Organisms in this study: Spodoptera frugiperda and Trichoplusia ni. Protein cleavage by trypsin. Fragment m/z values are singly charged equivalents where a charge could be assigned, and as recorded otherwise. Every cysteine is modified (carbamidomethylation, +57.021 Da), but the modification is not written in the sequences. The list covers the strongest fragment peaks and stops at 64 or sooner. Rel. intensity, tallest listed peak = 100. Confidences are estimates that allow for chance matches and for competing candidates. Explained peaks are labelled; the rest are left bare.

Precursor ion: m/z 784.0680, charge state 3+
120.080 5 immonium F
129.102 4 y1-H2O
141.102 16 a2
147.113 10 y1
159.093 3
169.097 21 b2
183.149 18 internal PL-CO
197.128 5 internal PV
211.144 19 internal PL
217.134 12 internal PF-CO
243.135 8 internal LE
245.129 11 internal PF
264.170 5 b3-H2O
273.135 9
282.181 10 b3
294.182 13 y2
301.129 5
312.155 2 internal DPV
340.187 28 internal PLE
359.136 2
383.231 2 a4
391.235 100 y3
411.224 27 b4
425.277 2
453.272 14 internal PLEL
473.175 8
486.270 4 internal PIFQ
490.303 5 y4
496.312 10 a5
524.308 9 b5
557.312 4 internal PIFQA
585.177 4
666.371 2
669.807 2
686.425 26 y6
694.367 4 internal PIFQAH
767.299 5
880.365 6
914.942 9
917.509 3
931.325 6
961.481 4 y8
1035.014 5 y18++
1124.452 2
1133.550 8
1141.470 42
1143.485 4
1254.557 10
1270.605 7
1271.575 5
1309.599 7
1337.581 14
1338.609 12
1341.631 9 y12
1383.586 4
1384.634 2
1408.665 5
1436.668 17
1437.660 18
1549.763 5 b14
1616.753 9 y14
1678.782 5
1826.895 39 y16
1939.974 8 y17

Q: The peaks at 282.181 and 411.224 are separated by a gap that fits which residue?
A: Between the peaks lies a gap of 129.043, matching glutamate (E), for which the residue mass is 129.043.

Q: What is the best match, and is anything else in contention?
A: APLELPIFQAHGDCDPVVPFK [0.99]